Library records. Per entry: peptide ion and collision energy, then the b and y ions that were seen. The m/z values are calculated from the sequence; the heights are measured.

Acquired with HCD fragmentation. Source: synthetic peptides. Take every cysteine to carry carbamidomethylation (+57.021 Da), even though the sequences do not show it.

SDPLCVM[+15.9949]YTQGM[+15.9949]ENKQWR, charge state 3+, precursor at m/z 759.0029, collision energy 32
175.119(34)(y1) 203.066(26)(b2) 300.119(46)(b3) 361.198(23)(y2) 413.203(13)(b4)
489.257(32)(y3) 573.234(9)(b5) 647.304(15)(y10++) 728.836(33)(y11++) 731.395(38)(y5)
802.353(47)(y12++) 851.887(42)(y13++) 931.903(100)(y14++) 988.445(25)(y15++) 1064.494(30)(y8)
1192.553(15)(y9)

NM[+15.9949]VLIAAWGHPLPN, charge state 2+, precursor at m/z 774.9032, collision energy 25
133.061(2)(y1) 230.114(53)(y2) 262.086(100)(b2) 343.198(1)(y3) 361.154(98)(b3)
440.250(15)(y4) 474.238(81)(b4) 555.282(1)(b10++) 577.309(6)(y5) 587.322(30)(b5)
634.331(32)(y6) 658.359(17)(b6) 660.350(6)(b12++) 708.876(2)(b13++) 717.882(1)(y13++)
729.396(13)(b7) 820.410(37)(y7) 891.447(52)(y8) 915.476(7)(b8) 962.484(99)(y9)
972.497(3)(b9) 1075.568(72)(y10) 1109.556(6)(b10) 1188.652(54)(y11) 1287.721(32)(y12)
1319.693(21)(b12)

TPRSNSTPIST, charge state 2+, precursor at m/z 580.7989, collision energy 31
120.066(18)(y1) 199.108(5)(b2) 207.098(38)(y2) 278.646(1)(b5++) 320.182(1)(y3)
322.162(2)(b6++) 355.209(1)(b3) 372.685(7)(b7++) 417.234(23)(y4) 421.212(24)(b8++)
477.754(4)(b9++) 518.282(1)(y5) 521.270(4)(b10++) 556.284(5)(b5) 643.316(15)(b6)
744.363(100)(b7) 841.416(1)(b8) 954.500(58)(b9) 1041.532(4)(b10)

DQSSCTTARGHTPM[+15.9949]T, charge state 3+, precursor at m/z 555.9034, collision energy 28
120.066(3)(y1) 244.093(46)(b2) 267.101(3)(y2) 331.125(5)(b3) 364.154(51)(y3)
465.201(9)(y4) 494.237(4)(y9++) 544.761(6)(y10++) 624.777(13)(y11++) 659.282(11)(y6)
668.293(30)(y12++) 711.809(100)(y13++) 886.420(2)(y8) 987.468(2)(y9) 1088.515(3)(y10)

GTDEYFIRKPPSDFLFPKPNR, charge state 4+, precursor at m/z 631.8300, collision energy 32
159.076(23)(b2) 175.119(6)(y1) 193.611(2)(y3++) 257.658(2)(y4++) 274.103(7)(b3)
289.162(1)(y2) 306.185(29)(y5++) 379.719(17)(y6++) 386.215(46)(y3) 403.146(8)(b4)
436.261(1)(y7++) 439.903(1)(y11+++) 472.254(19)(y12+++) 509.795(9)(y8++) 514.310(7)(y4)
566.209(2)(b5) 566.986(5)(y14+++) 567.309(6)(y9++) 604.309(5)(b10++) 604.681(6)(y15+++)
610.825(2)(y10++) 611.362(100)(y5) 653.704(23)(y16+++) 659.351(21)(y11++) 707.878(31)(y12++)
708.058(33)(y17+++) 746.053(3)(b19+++) 751.072(27)(y18+++) 753.865(4)(b13++) 758.431(24)(y6)
771.925(2)(y13++) 784.067(11)(b20+++) 789.415(74)(y19+++) 827.399(7)(b14++) 871.515(6)(y7)
883.941(10)(b15++) 957.475(3)(b16++) 982.463(3)(b8) 1018.583(4)(y8) 1110.558(6)(b9)
1133.610(1)(y9) 1317.695(1)(y11)

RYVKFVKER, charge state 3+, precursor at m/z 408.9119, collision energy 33
175.119(50)(y1) 266.166(4)(y4++) 304.162(22)(y2) 320.172(26)(b2) 339.700(14)(y5++)
347.705(25)(b5++) 397.240(3)(b6++) 403.748(3)(y6++) 419.240(34)(b3) 432.257(100)(y3)
461.287(7)(b7++) 531.325(92)(y4) 534.814(4)(y8++) 547.335(69)(b4) 678.393(54)(y5)
694.404(14)(b5) 806.488(6)(y6)

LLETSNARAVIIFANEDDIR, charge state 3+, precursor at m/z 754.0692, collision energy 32
175.119(18)(y1) 227.175(46)(b2) 288.203(76)(y2) 356.218(7)(b3) 403.230(12)(y3)
443.243(5)(b8++) 478.762(12)(b9++) 518.257(11)(y4) 528.296(17)(b10++) 584.838(5)(b11++)
647.299(13)(y5) 761.342(39)(y6) 801.934(7)(y14++) 832.380(54)(y7) 858.955(12)(y15++)
902.471(7)(y16++) 952.995(42)(y17++) 956.516(14)(b9) 979.448(72)(y8) 1017.516(100)(y18++)
1055.584(42)(b10) 1074.058(15)(y19++) 1092.532(22)(y9) 1168.668(37)(b11) 1205.616(7)(y10)
1281.753(14)(b12)